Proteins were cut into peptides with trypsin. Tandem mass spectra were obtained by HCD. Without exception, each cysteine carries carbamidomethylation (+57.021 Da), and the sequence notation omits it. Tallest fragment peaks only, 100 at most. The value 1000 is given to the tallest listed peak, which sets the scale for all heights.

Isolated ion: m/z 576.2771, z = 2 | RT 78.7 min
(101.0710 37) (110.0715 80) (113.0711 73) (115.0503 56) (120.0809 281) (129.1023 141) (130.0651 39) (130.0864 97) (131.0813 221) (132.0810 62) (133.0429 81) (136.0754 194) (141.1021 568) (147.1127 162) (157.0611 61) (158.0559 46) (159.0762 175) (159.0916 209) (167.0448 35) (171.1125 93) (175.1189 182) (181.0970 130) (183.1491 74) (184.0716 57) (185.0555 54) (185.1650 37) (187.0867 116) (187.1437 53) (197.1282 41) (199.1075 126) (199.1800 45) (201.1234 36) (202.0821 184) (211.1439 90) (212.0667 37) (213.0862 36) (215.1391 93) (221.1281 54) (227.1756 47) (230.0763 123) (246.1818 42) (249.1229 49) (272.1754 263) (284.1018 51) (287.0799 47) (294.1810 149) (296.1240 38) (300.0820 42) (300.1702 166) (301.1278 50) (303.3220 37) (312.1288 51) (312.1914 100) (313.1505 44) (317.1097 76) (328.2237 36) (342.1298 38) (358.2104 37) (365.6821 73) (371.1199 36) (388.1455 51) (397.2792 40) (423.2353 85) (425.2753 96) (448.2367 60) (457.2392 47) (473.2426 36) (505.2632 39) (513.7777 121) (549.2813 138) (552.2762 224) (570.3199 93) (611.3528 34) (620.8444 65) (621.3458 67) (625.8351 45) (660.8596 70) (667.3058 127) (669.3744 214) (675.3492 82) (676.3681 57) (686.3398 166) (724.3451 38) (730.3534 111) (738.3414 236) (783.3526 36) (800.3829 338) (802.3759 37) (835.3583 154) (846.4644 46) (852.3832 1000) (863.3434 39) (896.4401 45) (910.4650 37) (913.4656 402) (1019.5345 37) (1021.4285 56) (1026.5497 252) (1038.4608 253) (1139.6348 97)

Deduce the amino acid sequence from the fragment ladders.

Precursor m/z 576.2771 at 2+ works out to 1150.540 Da neutral mass.

y ladder (C-terminus first), start = water + proton (19.018):
y1 175.1189: +156.1011 = R
y3 423.2353: +248.1164 = perhaps F + T (order unknown)
y4 552.2762: +129.0409 = E
y5 667.3058: +115.0296 = D
y6 738.3414: +71.0356 = A
y7 852.3832: +114.0418 = N
y8 1038.4608: +186.0776 = W
From the last y ion to the whole peptide (MH+): 113.09 = L/I

What the steps support is LWNADE[gap 248.1164]R; they leave the rest open. L = Leu or Ile.

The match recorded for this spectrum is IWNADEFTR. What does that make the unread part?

FT weighs 248.116, for the gap of 248.1164.
Peptide mass: 1150.541 Da (calculated).

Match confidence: 99%
Peak annotations:
mz,ion
120.0809,Imm-F
159.0916,Imm-W
175.1189,y1
272.1754,a2
300.1702,b2
423.2353,y3
552.2762,y4
667.3058,y5
738.3414,y6
835.3583,y7-NH3
852.3832,y7
1021.4285,y8-NH3
1038.4608,y8